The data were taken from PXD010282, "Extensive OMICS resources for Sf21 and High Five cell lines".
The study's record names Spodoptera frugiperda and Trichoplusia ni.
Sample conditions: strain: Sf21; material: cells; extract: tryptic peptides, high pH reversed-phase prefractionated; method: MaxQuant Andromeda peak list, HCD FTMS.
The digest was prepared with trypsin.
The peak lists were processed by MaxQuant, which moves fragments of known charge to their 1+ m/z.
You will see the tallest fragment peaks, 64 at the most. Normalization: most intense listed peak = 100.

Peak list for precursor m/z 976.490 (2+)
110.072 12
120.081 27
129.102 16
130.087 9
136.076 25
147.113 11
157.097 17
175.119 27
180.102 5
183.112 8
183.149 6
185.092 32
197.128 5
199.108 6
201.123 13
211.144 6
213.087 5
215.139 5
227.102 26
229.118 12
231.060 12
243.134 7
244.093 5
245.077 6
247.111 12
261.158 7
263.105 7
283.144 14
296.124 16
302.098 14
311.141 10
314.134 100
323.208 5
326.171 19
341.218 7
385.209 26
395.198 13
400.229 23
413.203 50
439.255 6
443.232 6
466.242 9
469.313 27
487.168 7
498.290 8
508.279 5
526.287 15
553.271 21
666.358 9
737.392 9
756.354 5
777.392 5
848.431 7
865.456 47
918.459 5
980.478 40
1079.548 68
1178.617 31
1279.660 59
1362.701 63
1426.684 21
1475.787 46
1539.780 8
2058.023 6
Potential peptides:
1. SPEVIM(+15.99)TVVDQALSAGYR (0.99)
Calculated mass: 1950.9721 Da
Share of listed intensity explained: 75%
Bond coverage: 15 of 17
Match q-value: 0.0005
Species: Spodoptera frugiperda
Order not shown by the fragments: S1-P2, G16-Y17
Peak labels: 136.076 (immonium Y) | 157.097 (a2) | 175.119 (y1) | 183.112 (internal TV-H2O) | 185.092 (b2) | 199.108 (internal PE-CO) | 201.123 (internal TV) | 227.102 (internal PE) | 229.118 (internal EV) | 244.093 (internal DQ) | 296.124 (b3-H2O) | 314.134 (b3) | 326.171 (internal PEV) | 385.209 (a4) | 395.198 (y3) | 413.203 (b4) | 439.255 (internal PEVI) | 466.242 (y4) | 498.290 (a5) | 508.279 (b5-H2O) | 526.287 (b5) | 553.271 (y5) | 666.358 (y6) | 737.392 (y7) | 756.354 (b7-H2O) | 848.431 (y8-NH3) | 865.456 (y8) | 980.478 (y9) | 1079.548 (y10) | 1178.617 (y11) | 1279.660 (y12) | 1362.701 (y13-CH4SO) | 1426.684 (y13) | 1475.787 (y14-CH4SO) | 1539.780 (y14)